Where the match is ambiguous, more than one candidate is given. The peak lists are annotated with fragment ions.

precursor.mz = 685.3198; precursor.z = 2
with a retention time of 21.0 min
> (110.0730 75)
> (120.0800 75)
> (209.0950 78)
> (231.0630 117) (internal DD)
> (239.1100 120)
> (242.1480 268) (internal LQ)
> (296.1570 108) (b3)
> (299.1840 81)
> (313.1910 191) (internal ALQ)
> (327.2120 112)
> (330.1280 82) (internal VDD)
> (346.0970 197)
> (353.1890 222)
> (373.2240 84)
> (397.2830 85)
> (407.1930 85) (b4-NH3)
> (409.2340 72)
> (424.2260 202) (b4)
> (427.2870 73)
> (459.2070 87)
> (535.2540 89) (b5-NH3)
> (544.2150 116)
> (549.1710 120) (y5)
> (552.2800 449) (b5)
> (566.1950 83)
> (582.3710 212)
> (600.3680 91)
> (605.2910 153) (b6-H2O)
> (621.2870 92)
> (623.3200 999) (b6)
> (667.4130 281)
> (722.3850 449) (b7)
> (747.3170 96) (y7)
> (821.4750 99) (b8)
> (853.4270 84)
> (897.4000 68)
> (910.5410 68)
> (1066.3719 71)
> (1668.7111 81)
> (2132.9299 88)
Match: [Gln->pyro-Glu]-QALQQAVVDDDAN
Certainty: very strong, 99%
Could also be: n/a
Matched intensity: 57%
Cleavages seen: 6 of 12
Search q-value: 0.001
Species: Homo sapiens
Residues whose order the peaks leave open: Q1-L3, D9-N13

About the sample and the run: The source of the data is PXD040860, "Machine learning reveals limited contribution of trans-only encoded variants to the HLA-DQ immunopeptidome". The sample material stems from Homo sapiens. Sample details: run type: fraction series; strain: IHW09063; material: HLA-homozygous B lymphoblastoid cells; medium: RPMI with 15% fetal bovine serum and sodium pyruvate; extract: HLA-DQ-bound peptides (SPVL3 antibody affinity eluate); fraction: RP-HPLC fraction 19. The samples were not digested with a protease. Tandem mass spectra were obtained on TripleTOF 5600.